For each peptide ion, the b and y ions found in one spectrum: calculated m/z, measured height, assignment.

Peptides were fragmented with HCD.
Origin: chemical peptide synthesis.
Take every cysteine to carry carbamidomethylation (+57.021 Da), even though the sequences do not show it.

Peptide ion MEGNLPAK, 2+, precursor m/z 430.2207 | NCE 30
147.113; 13 y1+,
218.150; 7 y2+,
261.090; 18 b2+,
315.203; 100 y3+,
318.112; 2 b3+,
428.287; 10 y4+,
432.155; 2 b4+,
542.330; 3 y5+,
545.239; 2 b5+,
599.351; 71 y6+,
728.394; 57 y7+

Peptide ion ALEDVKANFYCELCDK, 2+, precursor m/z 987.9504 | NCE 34
147.113; 19 y1+,
185.128; 43 b2+,
262.140; 22 y2+,
314.171; 10 b3+,
422.170; 57 y3+,
429.198; 48 b4+,
528.266; 20 b5+,
535.254; 35 y4+,
664.297; 14 y5+,
724.321; 9 y11++,
773.855; 7 y12++,
824.328; 21 y6+,
841.441; 13 b8+,
988.510; 100 b9+,
1134.459; 13 y8+,
1248.502; 28 y9+,
1319.539; 45 y10+,
1447.634; 31 y11+,
1553.730; 7 b13+

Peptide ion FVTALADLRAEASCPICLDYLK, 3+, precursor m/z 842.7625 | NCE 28
147.113; 9 y1+,
247.144; 31 b2+,
260.197; 6 y2+,
348.192; 11 b3+,
419.229; 15 b4+,
423.260; 9 y3+,
511.273; 13 y8++,
532.313; 6 b5+,
591.288; 5 y9++,
718.377; 5 b7+,
770.363; 7 y13++,
811.402; 12 y6+,
848.413; 6 y14++,
904.955; 19 y15++,
962.469; 21 y16++,
997.987; 48 y17++,
1021.539; 35 y8+,
1054.529; 31 y18++,
1090.048; 26 y19++,
1140.572; 100 y20++

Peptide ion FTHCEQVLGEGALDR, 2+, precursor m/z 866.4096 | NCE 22
175.119; 7 y1+,
386.182; 13 b3+,
403.230; 4 y3+,
531.289; 11 y5+,
546.213; 9 b4+,
675.255; 8 b5+,
717.353; 29 y7+,
742.352; 100 y13++,
792.875; 9 y14++,
803.314; 9 b6+,
830.437; 19 y8+,
929.505; 12 y9+,
1015.467; 22 b8+,
1057.564; 7 y10+,
1072.488; 4 b9+,
1186.606; 13 y11+,
1201.531; 7 b10+,
1329.589; 5 b12+,
1346.637; 20 y12+,
1557.700; 4 b14+

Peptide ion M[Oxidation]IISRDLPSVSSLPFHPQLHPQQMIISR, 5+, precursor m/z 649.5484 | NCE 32
175.119; 31 y1+,
261.127; 22 b2+,
262.151; 5 y2+,
366.689; 24 b6++,
374.211; 17 b3+,
374.213; 17 y6++,
375.235; 8 y3+,
423.231; 10 b7++,
483.266; 12 y12+++,
486.768; 74 y8++,
488.319; 9 y4+,
515.273; 12 b9++,
528.952; 12 y13+++,
610.326; 67 y15+++,
611.840; 5 y10++,
619.360; 13 y5+,
648.021; 10 y16+++,
706.042; 30 y18+++,
708.382; 7 b13++,
712.382; 7 b19+++,
724.396; 100 y12++,
732.371; 38 b6+,
739.065; 11 y19+++,
747.418; 44 y6+,
756.908; 36 b14++,
790.419; 10 b21+++,
792.925; 22 y13++,
800.427; 8 y21+++,
830.442; 11 b15++,
845.455; 38 b7+,
866.459; 9 y14++,
875.477; 11 y7+,
876.464; 8 y23+++,
914.986; 80 y15++,
971.528; 8 y16++,
972.530; 34 y8+,
1058.560; 11 y18++,
1109.588; 12 y9+,
1447.784; 9 y12+

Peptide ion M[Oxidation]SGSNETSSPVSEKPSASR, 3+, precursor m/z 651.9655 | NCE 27
235.075; 46 b2+,
379.128; 14 b4+,
431.225; 13 y8++,
517.273; 37 y5+,
529.285; 43 y10++,
616.318; 76 y12++,
666.841; 65 y13++,
731.363; 40 y14++,
788.384; 45 y15++,
831.900; 27 y16++,
860.411; 100 y17++,
903.927; 35 y18++,
1057.564; 18 y10+

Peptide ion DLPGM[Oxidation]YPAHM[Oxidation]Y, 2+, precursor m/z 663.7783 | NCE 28
182.081; 1 y1+,
229.118; 3 b2+,
326.171; 1 b3+,
329.117; 4 y2+,
383.193; 1 b4+,
466.175; 4 y3+,
472.686; 1 y7++,
501.196; 1 y8++,
530.228; 1 b5+,
537.213; 1 y4+,
549.723; 100 y9++,
606.265; 1 y10++,
634.265; 13 y5+,
693.291; 1 b6+,
797.329; 5 y6+,
944.364; 2 y7+,
998.440; 1 b9+,
1001.386; 6 y8+,
1098.438; 10 y9+

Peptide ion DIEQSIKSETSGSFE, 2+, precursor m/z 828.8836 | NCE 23
148.060; 15 y1+,
229.118; 22 b2+,
295.129; 100 y2+,
358.161; 20 b3+,
382.161; 12 y3+,
439.182; 14 y4+,
486.219; 14 b4+,
515.756; 1 b9++,
526.214; 22 y5+,
566.280; 3 b10++,
573.251; 20 b5+,
609.796; 3 b11++,
627.262; 16 y6+,
638.307; 6 b12++,
650.307; 8 y12++,
681.823; 17 b13++,
686.336; 12 b6+,
714.828; 12 y13++,
755.357; 6 b14++,
756.305; 2 y7+,
814.430; 2 b7+,
843.337; 10 y8+,
901.463; 5 b8+,
971.432; 31 y9+,
1030.505; 17 b9+,
1084.516; 12 y10+,
1131.553; 17 b10+,
1171.548; 23 y11+,
1218.585; 10 b11+,
1275.606; 8 b12+,
1299.606; 8 y12+,
1362.638; 29 b13+,
1428.649; 5 y13+,
1509.707; 2 b14+

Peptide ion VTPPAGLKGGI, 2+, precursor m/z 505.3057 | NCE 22
132.102; 1 y1+,
201.123; 3 b2+,
246.145; 1 y3+,
356.721; 1 y8++,
374.240; 1 y4+,
405.248; 100 y9++,
455.771; 2 y10++,
466.266; 1 b5+,
544.345; 1 y6+,
615.382; 1 y7+,
712.435; 2 y8+,
809.488; 6 y9+,
910.536; 1 y10+

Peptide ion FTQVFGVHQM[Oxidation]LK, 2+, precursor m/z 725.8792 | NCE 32
147.113; 43 y1+,
249.123; 29 b2+,
260.197; 26 y2+,
377.182; 30 b3+,
407.232; 20 y3+,
535.291; 21 y4+,
652.345; 30 y11++,
672.350; 42 y5+,
828.440; 55 y7+,
916.468; 19 b8+,
975.508; 100 y8+,
1074.576; 37 y9+